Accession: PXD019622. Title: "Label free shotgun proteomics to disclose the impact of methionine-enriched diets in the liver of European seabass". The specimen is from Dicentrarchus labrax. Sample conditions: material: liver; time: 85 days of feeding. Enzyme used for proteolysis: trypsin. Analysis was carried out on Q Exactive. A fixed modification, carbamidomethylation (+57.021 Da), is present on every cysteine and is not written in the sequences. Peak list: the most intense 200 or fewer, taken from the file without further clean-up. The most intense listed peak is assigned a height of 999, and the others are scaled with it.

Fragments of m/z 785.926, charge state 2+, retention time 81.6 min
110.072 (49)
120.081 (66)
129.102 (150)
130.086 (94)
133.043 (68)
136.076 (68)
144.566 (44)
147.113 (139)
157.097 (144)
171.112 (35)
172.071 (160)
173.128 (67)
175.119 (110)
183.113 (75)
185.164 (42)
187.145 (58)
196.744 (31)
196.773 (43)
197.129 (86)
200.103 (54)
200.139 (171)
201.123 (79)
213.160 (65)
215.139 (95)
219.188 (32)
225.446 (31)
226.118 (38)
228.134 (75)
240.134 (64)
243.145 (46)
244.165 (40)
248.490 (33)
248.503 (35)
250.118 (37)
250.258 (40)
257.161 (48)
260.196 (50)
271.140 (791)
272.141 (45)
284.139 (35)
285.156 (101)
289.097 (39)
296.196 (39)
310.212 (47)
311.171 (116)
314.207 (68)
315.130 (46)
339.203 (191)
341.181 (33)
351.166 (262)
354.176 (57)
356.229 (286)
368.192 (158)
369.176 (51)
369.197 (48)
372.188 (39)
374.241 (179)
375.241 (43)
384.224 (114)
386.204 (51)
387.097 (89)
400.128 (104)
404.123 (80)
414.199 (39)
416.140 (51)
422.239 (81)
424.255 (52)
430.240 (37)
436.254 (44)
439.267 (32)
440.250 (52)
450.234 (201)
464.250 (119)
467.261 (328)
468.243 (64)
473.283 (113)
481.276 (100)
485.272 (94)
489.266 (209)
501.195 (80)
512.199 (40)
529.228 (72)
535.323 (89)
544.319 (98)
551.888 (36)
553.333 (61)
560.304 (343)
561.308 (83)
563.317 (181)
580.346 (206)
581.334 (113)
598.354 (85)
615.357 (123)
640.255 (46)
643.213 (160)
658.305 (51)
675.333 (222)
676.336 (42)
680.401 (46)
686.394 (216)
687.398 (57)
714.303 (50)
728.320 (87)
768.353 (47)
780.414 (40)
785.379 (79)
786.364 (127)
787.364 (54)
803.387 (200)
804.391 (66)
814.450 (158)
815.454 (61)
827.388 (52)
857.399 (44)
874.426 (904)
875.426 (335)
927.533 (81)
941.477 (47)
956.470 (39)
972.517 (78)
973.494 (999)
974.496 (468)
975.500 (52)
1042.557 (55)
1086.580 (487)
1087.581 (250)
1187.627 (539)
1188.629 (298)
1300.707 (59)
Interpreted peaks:
| m/z | ion |
|---|---|
| 147.113 | y1 |
| 260.196 | y2 |
| 374.241 | y3 |
| 489.266 | y4 |
| 560.304 | y5 |
| 675.333 | y6 |
| 803.387 | y7 |
| 874.426 | y8 |
| 973.494 | y9 |
| 1086.580 | y10 |
| 1187.627 | y11 |
| 1300.707 | y12 |
| 157.097 | b2 |
| 271.140 | b3 |
| 384.224 | b4 |
| 485.272 | b5 |
| 598.354 | b6 |
| 130.086 | y1-NH3 |
| 356.229 | y3-H2O |
| 658.305 | y6-NH3 |
| 857.399 | y8-NH3 |
| 956.470 | y9-NH3 |
| 467.261 | b5-H2O |
| 468.243 | b5-NH3 |
| 580.346 | b6-H2O |
| 581.334 | b6-NH3 |
| 680.401 | b7-NH3 |
| 129.102 | a2 |
| 243.145 | a3 |
| 171.112 | internal VA |
| 172.071 | internal GN |
| 185.164 | internal IV-CO |
| 187.145 | internal LT-CO |
| 197.129 | internal LT-H2O |
| 200.103 | internal AQ |
| 200.139 | internal NL-CO |
| 213.160 | internal IV |
| 215.139 | internal LT |
| 228.134 | internal NL |
| 285.156 | internal GNL |
| 296.196 | internal TIV-H2O |
| 314.207 | internal TIV |
| 315.130 | internal AQD |
| 386.204 | internal GNLT |
| 414.199 | internal VAQD |
| 416.140 | internal DADN |
| 272.141 | b3 iso1 |
| 375.241 | y3 iso1 |
| 561.308 | y5 iso1 |
| 676.336 | y6 iso1 |
| 804.391 | y7 iso1 |
| 875.426 | y8 iso1 |
| 974.496 | y9 iso1 |
| 975.500 | y9 iso2 |
| 1087.581 | y10 iso1 |
| 1188.629 | y11 iso1 |
Potential peptides:
1) VGNLTIVAQDADNLK, firm, 99%
Intensity explained: 64%; Backbone bonds with an ion: 13 of 14; Protein: Aspartate aminotransferase (got1, A0A8C4GSH3); Protein positions: 271-285; Precursor neutral mass: 1569.837 Da; Stretches of unproven order: V1-G2